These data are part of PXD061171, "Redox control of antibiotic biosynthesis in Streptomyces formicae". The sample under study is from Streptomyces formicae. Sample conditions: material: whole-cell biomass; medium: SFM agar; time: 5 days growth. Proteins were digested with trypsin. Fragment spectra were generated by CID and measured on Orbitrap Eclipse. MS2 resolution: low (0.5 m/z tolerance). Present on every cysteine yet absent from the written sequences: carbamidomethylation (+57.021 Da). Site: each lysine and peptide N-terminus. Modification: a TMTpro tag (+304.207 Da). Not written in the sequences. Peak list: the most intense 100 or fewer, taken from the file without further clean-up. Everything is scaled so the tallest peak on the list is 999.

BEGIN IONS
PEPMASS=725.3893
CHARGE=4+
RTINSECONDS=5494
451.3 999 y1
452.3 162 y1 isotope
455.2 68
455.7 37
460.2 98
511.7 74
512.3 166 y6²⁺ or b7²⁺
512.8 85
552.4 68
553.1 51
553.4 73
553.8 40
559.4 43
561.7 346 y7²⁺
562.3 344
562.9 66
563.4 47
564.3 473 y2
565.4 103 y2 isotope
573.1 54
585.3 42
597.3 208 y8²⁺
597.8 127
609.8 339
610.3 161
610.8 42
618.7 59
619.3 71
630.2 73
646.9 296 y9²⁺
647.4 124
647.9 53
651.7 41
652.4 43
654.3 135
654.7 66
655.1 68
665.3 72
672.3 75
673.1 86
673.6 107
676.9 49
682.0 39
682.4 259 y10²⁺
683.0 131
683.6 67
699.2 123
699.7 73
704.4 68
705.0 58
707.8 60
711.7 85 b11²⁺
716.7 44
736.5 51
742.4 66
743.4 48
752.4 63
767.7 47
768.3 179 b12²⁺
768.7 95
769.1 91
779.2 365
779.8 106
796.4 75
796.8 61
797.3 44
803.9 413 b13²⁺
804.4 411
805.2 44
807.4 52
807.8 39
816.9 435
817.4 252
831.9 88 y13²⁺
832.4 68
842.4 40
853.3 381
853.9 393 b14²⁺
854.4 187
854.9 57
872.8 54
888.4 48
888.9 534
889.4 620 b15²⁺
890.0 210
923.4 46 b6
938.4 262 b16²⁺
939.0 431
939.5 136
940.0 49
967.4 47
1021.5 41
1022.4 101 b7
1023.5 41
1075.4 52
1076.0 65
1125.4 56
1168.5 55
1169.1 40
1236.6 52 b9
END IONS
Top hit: SGETEDVTIADLAVAVNCGQIK, almost certain
Molecular formula: C111[13C]14H210N28[15N]4O43S
Calculated mass: 2897.5301 Da
Intensity explained: 38%
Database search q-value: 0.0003
Organism: Streptomyces formicae
Neutral mass: 2897.528 Da
Stretches of unproven order: S1-D6, T8-I9, A10-D11, N17-Q20